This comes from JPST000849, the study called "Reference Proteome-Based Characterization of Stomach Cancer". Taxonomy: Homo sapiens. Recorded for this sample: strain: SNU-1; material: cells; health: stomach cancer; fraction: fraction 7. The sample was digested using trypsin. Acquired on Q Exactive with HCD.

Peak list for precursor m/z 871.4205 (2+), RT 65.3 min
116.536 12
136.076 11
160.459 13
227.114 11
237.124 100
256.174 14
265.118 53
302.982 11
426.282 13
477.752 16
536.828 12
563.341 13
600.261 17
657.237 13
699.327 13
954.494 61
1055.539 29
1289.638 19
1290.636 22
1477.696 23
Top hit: TYSTSFTPMYHAVTK[Label:13C(6)15N(2)] - confident, 99%
Modified residues: a heavy SILAC label on K15; Chemical formula: C73[13C]6H116N16[15N]2O24S; Mass error: -0.5 ppm; Bond coverage: 7 of 14; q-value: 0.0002; Protein match: Glutathione reductase, mitochondrial (GSR, P00390); Protein positions: 442-456; Organism: Homo sapiens; Neutral mass: 1740.826 Da
Interpreted peaks: 256.174 is y2, 426.282 is y4, 563.341 is y5, 954.494 is y8, 477.752 is y8(2+), 1055.539 is y9, 1289.638 is y11, 1477.696 is y13, 265.118 is b2, 237.124 is a2, 600.261 is int. PMYHA, 699.327 is int. PMYHAV, 136.076 is imm(Y), 1290.636 is y11 isotope